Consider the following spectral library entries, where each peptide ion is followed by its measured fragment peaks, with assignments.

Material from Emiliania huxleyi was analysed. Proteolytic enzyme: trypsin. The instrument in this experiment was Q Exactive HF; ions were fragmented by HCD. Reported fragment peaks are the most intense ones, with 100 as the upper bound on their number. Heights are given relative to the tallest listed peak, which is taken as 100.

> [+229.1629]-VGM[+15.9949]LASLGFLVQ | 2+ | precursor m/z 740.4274
mass = 120.08, h = 100, assignment = imm F
mass = 147.08, h = 95, assignment = y1
mass = 246.15, h = 32, assignment = y2
mass = 230.17, h = 29, assignment = intact tag
mass = 974.56, h = 26, assignment = b8
mass = 646.38, h = 25, assignment = b4
mass = 533.30, h = 23, assignment = b3
mass = 436.27, h = 21
mass = 376.28, h = 15
mass = 359.21, h = 14
mass = 717.42, h = 12, assignment = b5
mass = 804.45, h = 12, assignment = b6
mass = 910.56, h = 12, assignment = b8-CH4SO
mass = 177.10, h = 11, assignment = internal-GF-CO
mass = 393.72, h = 11
mass = 386.26, h = 11, assignment = b2
mass = 653.42, h = 11, assignment = b5-CH4SO
mass = 185.17, h = 10, assignment = internal-LV-CO
mass = 582.38, h = 10, assignment = b4-CH4SO
mass = 136.08, h = 10
mass = 469.30, h = 9, assignment = b3-CH4SO
mass = 402.73, h = 9
mass = 786.44, h = 9, assignment = b6-H2O
mass = 323.69, h = 9
mass = 205.10, h = 9, assignment = internal-GF
mass = 586.41, h = 9
mass = 103.05, h = 8
mass = 329.24, h = 8, assignment = b1
mass = 267.15, h = 8
mass = 229.12, h = 8, assignment = y2-NH3
mass = 201.12, h = 8, assignment = internal-SL
mass = 318.18, h = 7, assignment = internal-LGF
mass = 487.78, h = 7
mass = 173.13, h = 6, assignment = internal-SL-CO
mass = 188.07, h = 6
mass = 301.24, h = 6, assignment = a1
mass = 233.17, h = 6, assignment = internal-FL-CO
mass = 450.27, h = 6
mass = 258.15, h = 5, assignment = internal-SLG
mass = 309.70, h = 4
mass = 240.13, h = 4, assignment = internal-SLG-H2O
mass = 226.16, h = 4
mass = 1121.62, h = 4, assignment = b9
mass = 102.06, h = 4
mass = 618.39, h = 4, assignment = a4
mass = 155.12, h = 4
mass = 273.16, h = 4
mass = 183.15, h = 4
mass = 285.15, h = 4
mass = 674.36, h = 4
mass = 554.39, h = 3
mass = 722.44, h = 3
mass = 211.11, h = 3
mass = 101.07, h = 3, assignment = imm Q
mass = 141.07, h = 3, assignment = internal-AS-H2O
mass = 259.09, h = 3
mass = 1029.63, h = 3
mass = 159.09, h = 3
mass = 169.10, h = 3
mass = 248.18, h = 3
mass = 478.78, h = 3
mass = 835.53, h = 3
mass = 917.53, h = 3, assignment = b7
mass = 241.08, h = 3
mass = 214.11, h = 3
mass = 404.27, h = 3
mass = 254.15, h = 3
mass = 1057.62, h = 3, assignment = b9-CH4SO
mass = 803.40, h = 3
mass = 444.27, h = 3
mass = 183.11, h = 3, assignment = internal-SL-H2O
mass = 853.53, h = 3, assignment = b7-CH4SO
mass = 343.25, h = 3
mass = 223.11, h = 2
mass = 262.12, h = 2
mass = 261.16, h = 2, assignment = internal-FL
mass = 455.78, h = 2
mass = 561.27, h = 2
mass = 441.30, h = 2
mass = 489.36, h = 2
mass = 245.17, h = 2
mass = 532.29, h = 2
mass = 246.13, h = 2
mass = 133.04, h = 2
mass = 657.45, h = 2
mass = 186.15, h = 2
mass = 625.42, h = 2
mass = 213.16, h = 2, assignment = internal-LV
mass = 171.11, h = 2, assignment = internal-LG
mass = 159.08, h = 2, assignment = internal-AS
mass = 155.08, h = 2
mass = 157.10, h = 2
mass = 169.13, h = 2
mass = 141.10, h = 2
mass = 899.52, h = 2, assignment = b7-H2O
mass = 146.06, h = 2
mass = 433.30, h = 2
mass = 214.12, h = 2
mass = 432.23, h = 2
mass = 175.12, h = 2
Est. probability: 99%

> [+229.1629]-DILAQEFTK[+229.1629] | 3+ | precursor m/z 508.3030
mass = 376.28, h = 100, assignment = y1
mass = 120.08, h = 89, assignment = imm F
mass = 230.17, h = 75, assignment = intact tag
mass = 571.37, h = 62, assignment = b3
mass = 458.28, h = 55, assignment = b2
mass = 345.20, h = 41, assignment = b1
mass = 477.32, h = 38, assignment = y2
mass = 523.34, h = 26
mass = 601.31, h = 25
mass = 642.40, h = 21, assignment = b4
mass = 248.18, h = 18
mass = 430.29, h = 17, assignment = a2
mass = 377.22, h = 15, assignment = y4^2
mass = 624.39, h = 15, assignment = y3
mass = 270.18, h = 13
mass = 241.08, h = 9
mass = 102.06, h = 9, assignment = imm E
mass = 157.10, h = 9
mass = 136.08, h = 9
mass = 175.12, h = 8
mass = 273.21, h = 8
mass = 173.15, h = 7
mass = 101.07, h = 7, assignment = imm Q
mass = 343.25, h = 7
mass = 200.10, h = 6, assignment = internal-AQ
mass = 341.22, h = 6
mass = 359.21, h = 6
mass = 475.34, h = 6
mass = 176.11, h = 6
mass = 487.27, h = 6
mass = 770.46, h = 6, assignment = b5
mass = 186.15, h = 6
mass = 544.29, h = 6
mass = 886.45, h = 5
mass = 543.37, h = 5, assignment = a3
mass = 231.11, h = 5, assignment = internal-FT-H2O
mass = 201.12, h = 5
mass = 240.10, h = 5, assignment = internal-QE-H2O
mass = 188.16, h = 5
mass = 487.31, h = 5
mass = 258.11, h = 4, assignment = internal-QE
mass = 103.05, h = 4
mass = 176.16, h = 4
mass = 457.30, h = 4
mass = 433.30, h = 4
mass = 659.43, h = 4
mass = 329.24, h = 4
mass = 249.12, h = 4, assignment = internal-FT
mass = 143.12, h = 4
mass = 110.07, h = 4
mass = 358.23, h = 3
mass = 183.08, h = 3
mass = 221.13, h = 3, assignment = internal-FT-CO
mass = 359.25, h = 3, assignment = y1-NH3
mass = 247.20, h = 3
mass = 315.26, h = 3
mass = 185.13, h = 3, assignment = internal-LA
mass = 244.14, h = 3
mass = 301.21, h = 3
mass = 272.65, h = 3
mass = 171.11, h = 3
mass = 376.24, h = 3
mass = 414.29, h = 3
mass = 240.13, h = 3
mass = 183.11, h = 3
mass = 375.27, h = 3
mass = 570.36, h = 3
mass = 212.10, h = 3
mass = 473.33, h = 3
mass = 331.22, h = 3
mass = 331.25, h = 3
mass = 230.16, h = 3, assignment = y2-H2O^2
mass = 899.50, h = 2, assignment = b6
mass = 186.09, h = 2
mass = 606.38, h = 2, assignment = y3-H2O
mass = 195.08, h = 2
mass = 157.13, h = 2, assignment = internal-LA-CO
mass = 239.17, h = 2, assignment = y2^2
mass = 313.24, h = 2
mass = 614.41, h = 2, assignment = a4
mass = 604.39, h = 2
mass = 1408.21, h = 2
mass = 675.42, h = 2
mass = 227.18, h = 2, assignment = internal-IL
mass = 400.28, h = 2
mass = 753.43, h = 2, assignment = y4
mass = 229.17, h = 2
mass = 245.18, h = 2
mass = 321.11, h = 2
mass = 158.09, h = 2
mass = 301.16, h = 2
mass = 201.09, h = 2
mass = 244.16, h = 2
mass = 457.28, h = 2
mass = 573.32, h = 1
mass = 222.16, h = 1
mass = 340.18, h = 1
mass = 213.09, h = 1
mass = 456.34, h = 1
mass = 416.27, h = 1
Est. probability: 99%

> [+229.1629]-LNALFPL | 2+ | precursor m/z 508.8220
mass = 229.15, h = 100, assignment = y2
mass = 528.33, h = 38, assignment = b3
mass = 457.30, h = 29, assignment = b2
mass = 120.08, h = 27, assignment = imm F
mass = 230.17, h = 24, assignment = intact tag
mass = 641.42, h = 20, assignment = b4
mass = 500.34, h = 18, assignment = a3
mass = 249.16, h = 13
mass = 343.25, h = 11, assignment = b1
mass = 613.42, h = 8, assignment = a4
mass = 248.18, h = 7
mass = 315.26, h = 5, assignment = a1
mass = 183.15, h = 4
mass = 207.15, h = 3
mass = 217.13, h = 3, assignment = internal-FP-CO
mass = 429.30, h = 3, assignment = a2
mass = 692.35, h = 3
mass = 588.36, h = 3
mass = 267.17, h = 3
mass = 220.17, h = 3
mass = 475.27, h = 2
mass = 199.13, h = 2
mass = 527.33, h = 2
mass = 376.28, h = 2
mass = 376.22, h = 2, assignment = y3
mass = 111.04, h = 2
mass = 245.13, h = 2, assignment = internal-FP
mass = 788.49, h = 2, assignment = b5
mass = 760.49, h = 2, assignment = a5
mass = 421.82, h = 1
mass = 435.81, h = 1
mass = 173.15, h = 1
mass = 196.13, h = 1
mass = 210.15, h = 1
mass = 188.16, h = 1
mass = 176.16, h = 1
mass = 103.05, h = 1
Est. probability: 90%